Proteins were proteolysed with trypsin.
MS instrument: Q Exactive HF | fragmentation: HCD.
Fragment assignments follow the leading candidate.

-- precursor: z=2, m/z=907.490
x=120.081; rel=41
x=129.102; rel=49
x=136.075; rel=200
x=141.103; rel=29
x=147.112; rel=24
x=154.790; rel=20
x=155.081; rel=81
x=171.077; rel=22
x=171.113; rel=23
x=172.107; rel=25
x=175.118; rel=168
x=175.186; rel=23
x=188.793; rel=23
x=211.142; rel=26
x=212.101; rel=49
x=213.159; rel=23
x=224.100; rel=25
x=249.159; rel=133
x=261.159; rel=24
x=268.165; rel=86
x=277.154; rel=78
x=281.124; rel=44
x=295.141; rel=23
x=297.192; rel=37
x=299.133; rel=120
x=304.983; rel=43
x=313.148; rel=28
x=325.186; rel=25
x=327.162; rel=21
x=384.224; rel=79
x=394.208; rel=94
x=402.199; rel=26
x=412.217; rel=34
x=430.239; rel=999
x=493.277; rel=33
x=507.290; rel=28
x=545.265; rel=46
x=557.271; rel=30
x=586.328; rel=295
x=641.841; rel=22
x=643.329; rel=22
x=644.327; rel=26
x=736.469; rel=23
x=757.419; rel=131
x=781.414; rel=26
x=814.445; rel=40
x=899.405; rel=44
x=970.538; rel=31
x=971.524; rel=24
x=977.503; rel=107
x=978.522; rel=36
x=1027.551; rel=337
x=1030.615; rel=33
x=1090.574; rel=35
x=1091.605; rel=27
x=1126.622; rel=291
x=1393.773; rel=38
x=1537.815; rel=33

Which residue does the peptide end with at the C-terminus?
Arginine (R)

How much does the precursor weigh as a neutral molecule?
1812.965 Da, obtained as 2 × (m/z − 1.00728).

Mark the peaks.
y1 +R: 175.12
y4 +PSA: 430.24
y5 +D: 545.27
y6 +V: 644.33
y7 +L: 757.42
y9 +NV: 970.54
y10 +G: 1027.55
y11 +V: 1126.62
y14 +PGI: 1393.77
y16 +SG: 1537.82
b2 +LY: 277.15
b6-H2O: 557.27
a2: 249.16
int GP: 155.08
int GI: 171.11
int GPG: 212.10
int IV: 213.16
int PGI: 268.17
int SGPG: 299.13
int GPGI: 325.19
int IVGN: 384.22
imm(Y): 136.08

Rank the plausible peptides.
LYSGPGIVGNVLVDPSAR, 0.99

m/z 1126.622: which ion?
The ion y11 gives the peak at m/z 1126.622; it corresponds to the last 11 residues (VGNVLVDPSAR), charge 1+.

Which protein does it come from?
Mannose-1-phosphate guanylyltransferase catalytic subunit beta (Gmppb, Q8BTZ7), residues 244 to 261.